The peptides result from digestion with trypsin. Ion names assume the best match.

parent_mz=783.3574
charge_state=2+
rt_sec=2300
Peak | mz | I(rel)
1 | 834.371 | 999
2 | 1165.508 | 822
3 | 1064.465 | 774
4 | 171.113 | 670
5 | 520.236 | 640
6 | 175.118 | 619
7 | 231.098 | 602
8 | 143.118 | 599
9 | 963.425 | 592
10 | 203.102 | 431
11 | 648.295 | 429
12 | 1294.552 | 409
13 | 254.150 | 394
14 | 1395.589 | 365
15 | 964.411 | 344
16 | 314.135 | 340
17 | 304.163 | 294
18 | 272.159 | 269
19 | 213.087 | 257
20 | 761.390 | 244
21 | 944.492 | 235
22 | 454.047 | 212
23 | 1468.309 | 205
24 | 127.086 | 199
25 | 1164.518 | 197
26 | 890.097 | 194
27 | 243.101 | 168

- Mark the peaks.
  143.118 a2; 171.113 b2; 175.118 y1; 203.102 internal TT; 213.087 internal TE-H2O; 231.098 internal TE; 254.150 b3-H2O; 272.159 b3; 304.163 y2; 520.236 y4; 648.295 y5; 834.371 y6; 963.425 y7; 1064.465 y8; 1165.508 y9; 1294.552 y10; 1395.589 y11

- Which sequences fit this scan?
  * VATETTEWQSEER: high, 99%

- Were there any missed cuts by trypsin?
  No missed sites.

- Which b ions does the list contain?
  b2 and b3.

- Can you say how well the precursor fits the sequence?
  The computed m/z is 783.3575; the error is therefore -0.2 ppm.

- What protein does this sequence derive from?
  Lankamycin synthase (PTSG_07899, F2UGN1, Salpingoeca rosetta), residues 6622 to 6634.